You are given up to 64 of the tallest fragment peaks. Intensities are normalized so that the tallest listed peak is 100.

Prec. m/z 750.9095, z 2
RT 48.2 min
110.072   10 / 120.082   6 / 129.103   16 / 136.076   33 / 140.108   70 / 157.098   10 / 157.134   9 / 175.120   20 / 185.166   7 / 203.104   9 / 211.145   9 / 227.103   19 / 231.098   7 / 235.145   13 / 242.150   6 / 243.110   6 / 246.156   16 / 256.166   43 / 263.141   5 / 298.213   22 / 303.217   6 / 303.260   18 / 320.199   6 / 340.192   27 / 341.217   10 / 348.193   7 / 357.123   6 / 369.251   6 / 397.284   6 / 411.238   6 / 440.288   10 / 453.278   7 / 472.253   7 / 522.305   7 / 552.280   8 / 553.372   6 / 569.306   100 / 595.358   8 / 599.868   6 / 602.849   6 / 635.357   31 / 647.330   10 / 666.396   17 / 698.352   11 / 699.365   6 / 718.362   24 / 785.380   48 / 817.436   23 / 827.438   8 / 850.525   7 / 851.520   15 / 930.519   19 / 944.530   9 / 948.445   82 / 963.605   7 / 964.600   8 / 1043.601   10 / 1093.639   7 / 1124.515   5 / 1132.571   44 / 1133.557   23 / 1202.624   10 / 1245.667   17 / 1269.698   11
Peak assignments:
y1+ +R 175.12
y2+ +A 246.16
y4+ +PE 472.25
y5+ +P 569.31
y6+ +E 698.35
y7+ +S 785.38
y8+ +Y 948.45
y9+ +K[Propionyl] 1132.57
b2+ +GV 157.10
b3+ +V 256.17
b4+ +I 369.25
b5+ +K[Propionyl] 553.37
y5-NH3+ 552.28
a2+ 129.10
internal EP 227.10
internal IK[Propionyl] 298.21
internal K[Propionyl]Y-CO 320.20
internal K[Propionyl]Y 348.19
internal VIK[Propionyl] 397.28
Imm-Y 136.08
Sequence: GVVIK[Propionyl]YSEPPEAR
Posterior probability: 0.90
Close rivals: none found
Mods: propionylation on K5
Theoretical neutral mass: 1499.7984 Da
Cleavages seen: 10 of 12
From protein: Smad nuclear-interacting protein 1 (SNIP1, Q8TAD8)
Taxon: Homo sapiens
Precursor neutral mass: 1499.804 Da
Order not fixed by the main ion series: G1-V2, P10-E11

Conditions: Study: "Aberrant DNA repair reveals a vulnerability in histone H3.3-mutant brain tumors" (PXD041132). The sample originates from Homo sapiens. The sample: strain: U2OS; material: cells (histone gel bands from total extract). Proteolytic enzyme: trypsin. The peptide ions were fragmented by HCD; the mass spectrometer was Q Exactive HF.